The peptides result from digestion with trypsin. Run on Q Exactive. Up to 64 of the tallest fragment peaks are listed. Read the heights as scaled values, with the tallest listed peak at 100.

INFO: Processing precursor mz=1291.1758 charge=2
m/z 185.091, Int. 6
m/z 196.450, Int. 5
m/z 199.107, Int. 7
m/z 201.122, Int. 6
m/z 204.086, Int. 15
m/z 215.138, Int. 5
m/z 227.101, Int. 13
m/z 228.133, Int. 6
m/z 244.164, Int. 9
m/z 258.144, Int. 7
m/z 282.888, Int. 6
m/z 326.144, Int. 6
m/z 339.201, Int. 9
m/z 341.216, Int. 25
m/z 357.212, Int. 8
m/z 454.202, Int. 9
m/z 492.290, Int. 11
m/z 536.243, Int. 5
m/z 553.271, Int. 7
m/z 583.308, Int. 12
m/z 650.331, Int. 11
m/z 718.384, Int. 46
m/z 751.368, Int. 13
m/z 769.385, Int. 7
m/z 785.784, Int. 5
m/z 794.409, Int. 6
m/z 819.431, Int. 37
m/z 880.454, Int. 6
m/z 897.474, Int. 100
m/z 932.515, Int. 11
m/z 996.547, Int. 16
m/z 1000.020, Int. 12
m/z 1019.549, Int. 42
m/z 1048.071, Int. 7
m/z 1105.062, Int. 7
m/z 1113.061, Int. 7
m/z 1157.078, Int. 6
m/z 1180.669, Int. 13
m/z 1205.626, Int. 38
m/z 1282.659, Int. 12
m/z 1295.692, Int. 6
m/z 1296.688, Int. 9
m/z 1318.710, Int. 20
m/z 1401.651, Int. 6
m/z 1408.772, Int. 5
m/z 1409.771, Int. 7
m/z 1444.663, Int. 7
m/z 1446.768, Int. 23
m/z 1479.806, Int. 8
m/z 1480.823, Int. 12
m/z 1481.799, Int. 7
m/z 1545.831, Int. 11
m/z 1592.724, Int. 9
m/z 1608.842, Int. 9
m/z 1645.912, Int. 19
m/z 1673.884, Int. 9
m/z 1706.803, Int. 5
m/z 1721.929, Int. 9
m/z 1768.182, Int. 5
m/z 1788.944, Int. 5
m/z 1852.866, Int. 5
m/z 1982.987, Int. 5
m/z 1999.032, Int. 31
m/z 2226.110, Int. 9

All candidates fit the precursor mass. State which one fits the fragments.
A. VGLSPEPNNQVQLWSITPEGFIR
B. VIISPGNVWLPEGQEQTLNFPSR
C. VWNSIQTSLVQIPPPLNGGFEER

A
b and y ions that find a matching peak: 15 for A, 0 for B and 1 for C.

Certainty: 99%
Labelled peaks:
718.384  y6
1019.549  y9
1205.626  y10
819.431  y7
1999.032  y17
341.216  int(VQL)
1446.768  y12
1318.710  y11
227.101  int(PE)
1282.659  p-NH3++
583.308  b6
1000.020  y17++
492.290  y4
1545.831  y13
932.515  y8
339.201  b4-H2O
1673.884  y14
454.202  int(PNNQ)
357.212  b4
199.107  int(TP)
1113.061  y19++
553.271  int(PNNQV)
258.144  int(GLS)
326.144  int(PNN)
201.122  int(LS)
185.091  int(SP)
228.133  int(QV)
215.138  int(IT)